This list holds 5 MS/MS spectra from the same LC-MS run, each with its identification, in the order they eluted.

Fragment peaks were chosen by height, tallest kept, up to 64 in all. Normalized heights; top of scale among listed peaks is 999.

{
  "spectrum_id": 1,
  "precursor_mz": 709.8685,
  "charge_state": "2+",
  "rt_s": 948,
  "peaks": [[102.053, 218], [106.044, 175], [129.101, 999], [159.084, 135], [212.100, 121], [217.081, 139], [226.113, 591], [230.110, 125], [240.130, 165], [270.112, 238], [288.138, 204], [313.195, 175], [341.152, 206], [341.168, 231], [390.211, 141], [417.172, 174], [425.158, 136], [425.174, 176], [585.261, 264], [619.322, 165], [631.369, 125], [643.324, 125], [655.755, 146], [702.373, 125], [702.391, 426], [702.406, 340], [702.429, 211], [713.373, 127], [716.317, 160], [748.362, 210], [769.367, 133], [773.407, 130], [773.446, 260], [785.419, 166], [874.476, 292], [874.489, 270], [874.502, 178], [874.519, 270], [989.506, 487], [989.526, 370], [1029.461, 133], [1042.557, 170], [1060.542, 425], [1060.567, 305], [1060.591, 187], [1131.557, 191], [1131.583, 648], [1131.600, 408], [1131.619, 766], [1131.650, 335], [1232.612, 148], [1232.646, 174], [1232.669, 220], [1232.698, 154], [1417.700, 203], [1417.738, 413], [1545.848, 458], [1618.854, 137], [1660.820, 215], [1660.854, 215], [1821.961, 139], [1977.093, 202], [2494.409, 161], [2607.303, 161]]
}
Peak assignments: 631.369 is y5 | 702.429 is y6 | 773.446 is y7 | 874.502 is y8 | 989.526 is y9 | 1060.567 is y10 | 1131.619 is y11 | 1232.669 is y12 | 288.138 is b2 | 1029.461 is b10 | 1042.557 is y10-H2O | 270.112 is b2-H2O | 341.168 is b3-H2O | 159.084 is a1
Leading candidate: WTAADTAAQISKR (prob. 90%)
Molecular formula: C61H99N19O20 | Theoretical neutral mass: 1417.7314 Da | Precursor mass error: -6.3 ppm | Share of listed intensity explained: 22% | Bonds covered: 9 of 12 | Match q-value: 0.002 | Precursor neutral mass: 1417.722 Da

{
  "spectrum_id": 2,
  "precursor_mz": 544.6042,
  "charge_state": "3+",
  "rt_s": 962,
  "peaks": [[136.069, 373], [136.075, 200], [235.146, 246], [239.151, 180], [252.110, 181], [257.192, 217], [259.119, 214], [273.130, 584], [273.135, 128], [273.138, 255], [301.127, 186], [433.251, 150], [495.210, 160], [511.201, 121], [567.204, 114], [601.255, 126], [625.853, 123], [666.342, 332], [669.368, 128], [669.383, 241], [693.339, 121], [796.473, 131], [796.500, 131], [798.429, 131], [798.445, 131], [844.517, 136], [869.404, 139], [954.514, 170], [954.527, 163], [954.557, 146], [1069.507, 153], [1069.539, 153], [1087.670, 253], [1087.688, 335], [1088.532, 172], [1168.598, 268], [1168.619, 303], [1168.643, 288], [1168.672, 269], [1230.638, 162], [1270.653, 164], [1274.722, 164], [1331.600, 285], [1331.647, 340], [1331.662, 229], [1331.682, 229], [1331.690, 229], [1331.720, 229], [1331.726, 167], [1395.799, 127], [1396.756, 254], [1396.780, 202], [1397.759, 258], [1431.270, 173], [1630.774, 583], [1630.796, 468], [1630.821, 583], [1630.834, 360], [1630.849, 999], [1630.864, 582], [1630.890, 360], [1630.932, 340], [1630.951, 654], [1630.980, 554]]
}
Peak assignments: 433.251 is y4 | 669.368 is y6 | 798.429 is y7 | 954.514 is y9 | 1069.539 is y10 | 1168.598 is y11 | 1331.662 is y12 | 666.342 is y12^2+ | 301.127 is b2 | 273.135 is a2 | 136.075 is imm. Y
Leading candidate: NWYVDGVEVHNAKT (prob. 90%)
Molecular formula: C73H106N20O23 | Theoretical neutral mass: 1630.7740 Da | Precursor mass error: +10.3 ppm | Share of listed intensity explained: 13% | Bonds covered: 7 of 13 | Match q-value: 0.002 | Precursor neutral mass: 1630.791 Da

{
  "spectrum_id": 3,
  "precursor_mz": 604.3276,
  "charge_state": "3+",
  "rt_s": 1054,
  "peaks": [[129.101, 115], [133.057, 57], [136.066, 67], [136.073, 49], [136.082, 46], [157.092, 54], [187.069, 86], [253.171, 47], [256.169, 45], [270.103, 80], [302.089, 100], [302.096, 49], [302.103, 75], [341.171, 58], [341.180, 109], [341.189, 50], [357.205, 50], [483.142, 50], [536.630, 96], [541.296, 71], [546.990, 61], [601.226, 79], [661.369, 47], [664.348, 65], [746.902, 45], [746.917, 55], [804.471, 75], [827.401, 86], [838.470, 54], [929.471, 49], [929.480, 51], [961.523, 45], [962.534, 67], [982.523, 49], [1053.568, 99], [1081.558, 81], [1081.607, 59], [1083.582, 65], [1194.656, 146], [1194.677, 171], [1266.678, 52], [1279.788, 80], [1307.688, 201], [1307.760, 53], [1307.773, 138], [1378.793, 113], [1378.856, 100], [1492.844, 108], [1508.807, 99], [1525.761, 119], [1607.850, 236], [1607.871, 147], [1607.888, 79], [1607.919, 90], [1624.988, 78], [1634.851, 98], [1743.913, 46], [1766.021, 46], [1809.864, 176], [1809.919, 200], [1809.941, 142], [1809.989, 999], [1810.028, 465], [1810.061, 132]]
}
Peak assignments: 157.092 is b2 | 256.169 is b3 | 1081.558 is b10 | 541.296 is b10^2+ | 1194.656 is b11 | 1307.760 is b12 | 1378.793 is b13 | 1492.844 is b14 | 746.917 is b14^2+ | 1607.850 is b15 | 187.069 is y2-NH3 | 302.096 is y3-NH3 | 129.101 is a2
Leading candidate: VGVFQHGKVEIIANDQG (prob. 99%)
Molecular formula: C80H127N23O25 | Theoretical neutral mass: 1809.9373 Da | Precursor mass error: +13.0 ppm | Share of listed intensity explained: 18% | Bonds covered: 8 of 16 | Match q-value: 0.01 | Precursor neutral mass: 1809.961 Da

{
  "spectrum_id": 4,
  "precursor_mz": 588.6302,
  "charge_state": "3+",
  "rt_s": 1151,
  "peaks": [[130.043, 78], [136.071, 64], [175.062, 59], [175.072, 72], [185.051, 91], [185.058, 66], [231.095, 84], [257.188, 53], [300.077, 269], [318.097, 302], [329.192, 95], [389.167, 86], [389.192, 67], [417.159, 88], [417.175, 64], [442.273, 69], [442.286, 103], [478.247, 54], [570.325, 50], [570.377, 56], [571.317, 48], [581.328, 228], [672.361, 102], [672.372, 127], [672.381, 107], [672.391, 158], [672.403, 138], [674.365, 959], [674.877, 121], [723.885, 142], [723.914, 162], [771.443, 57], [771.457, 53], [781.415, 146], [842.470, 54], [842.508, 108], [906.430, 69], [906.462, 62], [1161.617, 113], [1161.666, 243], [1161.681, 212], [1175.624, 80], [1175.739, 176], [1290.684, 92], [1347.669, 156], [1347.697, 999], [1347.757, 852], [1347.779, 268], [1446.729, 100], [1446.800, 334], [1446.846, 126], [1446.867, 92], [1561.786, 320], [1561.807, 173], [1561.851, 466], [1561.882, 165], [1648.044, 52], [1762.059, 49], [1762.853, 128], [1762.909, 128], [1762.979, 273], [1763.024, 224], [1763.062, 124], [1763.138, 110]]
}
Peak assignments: 329.192 is y3 | 442.273 is y4 | 571.317 is y5 | 672.372 is y6 | 771.443 is y7 | 842.470 is y8 | 1161.617 is y10 | 581.328 is y10^2+ | 1290.684 is y11 | 1347.697 is y12 | 674.365 is y12^2+ | 1446.800 is y13 | 723.885 is y13^2+ | 1561.807 is y14 | 781.415 is y14^2+ | 318.097 is b3 | 417.159 is b4 | 185.058 is b2-H2O | 300.077 is b3-H2O | 175.072 is a2 | 389.167 is a4 | 231.095 is internal TE | 674.877 is y12^2+ M+1
Leading candidate: DSDVGEYRAVTELGRP (prob. 99%)
Molecular formula: C74H118N22O28 | Theoretical neutral mass: 1762.8486 Da | Precursor mass error: +11.4 ppm | Share of listed intensity explained: 44% | Bonds covered: 11 of 15 | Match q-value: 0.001 | Precursor neutral mass: 1762.869 Da

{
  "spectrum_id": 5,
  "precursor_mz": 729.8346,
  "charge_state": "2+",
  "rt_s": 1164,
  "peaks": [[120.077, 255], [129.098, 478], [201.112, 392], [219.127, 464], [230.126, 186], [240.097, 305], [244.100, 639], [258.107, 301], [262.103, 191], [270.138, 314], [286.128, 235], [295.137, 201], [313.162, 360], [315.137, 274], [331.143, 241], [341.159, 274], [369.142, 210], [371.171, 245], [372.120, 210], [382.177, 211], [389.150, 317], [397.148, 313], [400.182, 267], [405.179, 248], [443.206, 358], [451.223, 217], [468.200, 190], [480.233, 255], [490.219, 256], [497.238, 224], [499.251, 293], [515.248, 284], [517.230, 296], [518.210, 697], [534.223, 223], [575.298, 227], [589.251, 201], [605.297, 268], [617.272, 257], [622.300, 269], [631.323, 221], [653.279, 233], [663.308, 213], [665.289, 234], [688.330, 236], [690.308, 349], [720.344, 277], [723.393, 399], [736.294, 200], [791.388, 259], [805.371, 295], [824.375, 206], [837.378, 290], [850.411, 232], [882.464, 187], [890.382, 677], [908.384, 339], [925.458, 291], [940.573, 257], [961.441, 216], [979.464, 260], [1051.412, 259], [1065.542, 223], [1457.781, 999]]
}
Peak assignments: 219.127 is y2 | 480.233 is y5 | 622.300 is y7 | 925.458 is y10 | 405.179 is b3 | 534.223 is b4 | 665.289 is b5 | 736.294 is b6 | 837.378 is b7 | 908.384 is b8 | 890.382 is b8-H2O | 961.441 is b9-H2O | 120.077 is a1
Leading candidate: FEQEMATAASSSSL (prob. 99%)
Molecular formula: C60H95N15O25S | Theoretical neutral mass: 1457.6344 Da | Precursor mass error: +13.9 ppm | Share of listed intensity explained: 21% | Bonds covered: 8 of 13 | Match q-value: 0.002 | Precursor neutral mass: 1457.655 Da

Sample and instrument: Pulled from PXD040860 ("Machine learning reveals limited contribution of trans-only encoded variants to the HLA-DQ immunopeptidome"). Sample origin: Homo sapiens. Sample conditions: run type: fraction series; strain: IHW09075; material: HLA-homozygous B lymphoblastoid cells; medium: RPMI with 15% fetal bovine serum and sodium pyruvate; extract: HLA-DQ-bound peptides (SPVL3 antibody affinity eluate); fraction: RP-HPLC fraction 20. Keep in mind that nobody digested this sample with a protease before measuring it. The peptides were measured on TripleTOF 5600.